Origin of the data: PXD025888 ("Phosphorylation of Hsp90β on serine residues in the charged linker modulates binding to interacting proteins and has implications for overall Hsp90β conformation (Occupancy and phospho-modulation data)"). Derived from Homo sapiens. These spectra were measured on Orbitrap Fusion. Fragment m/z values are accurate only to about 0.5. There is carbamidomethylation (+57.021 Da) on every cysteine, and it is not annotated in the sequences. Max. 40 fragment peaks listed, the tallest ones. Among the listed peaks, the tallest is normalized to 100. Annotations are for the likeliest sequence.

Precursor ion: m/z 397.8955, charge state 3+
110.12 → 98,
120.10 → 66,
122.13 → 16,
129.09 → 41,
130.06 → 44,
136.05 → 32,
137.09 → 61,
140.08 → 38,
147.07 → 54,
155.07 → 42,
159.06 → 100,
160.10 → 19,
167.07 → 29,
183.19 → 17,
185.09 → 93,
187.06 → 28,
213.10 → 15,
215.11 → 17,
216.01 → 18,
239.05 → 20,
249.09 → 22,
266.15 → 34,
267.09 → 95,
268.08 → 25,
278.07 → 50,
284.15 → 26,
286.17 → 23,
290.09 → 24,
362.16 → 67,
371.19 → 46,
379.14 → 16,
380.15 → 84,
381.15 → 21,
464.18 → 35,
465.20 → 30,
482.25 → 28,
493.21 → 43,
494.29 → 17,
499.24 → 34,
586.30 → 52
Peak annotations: y1 (185.09), y2 (284.15), y3 (371.19), y4 (499.24), y5 (586.30), b2 (267.09), b3 (380.15), b4 (493.21), y1-H2O (167.07), y2-H2O (266.15), y4-NH3 (482.25), b2-H2O (249.09), b3-H2O (362.16), a2 (239.05), imm H (110.12), b3 isotope (381.15), b4 isotope (494.29)
Leading candidate: HEILLSQSVR(+10), 99%
Intensity explained: 50%
Taxon: Homo sapiens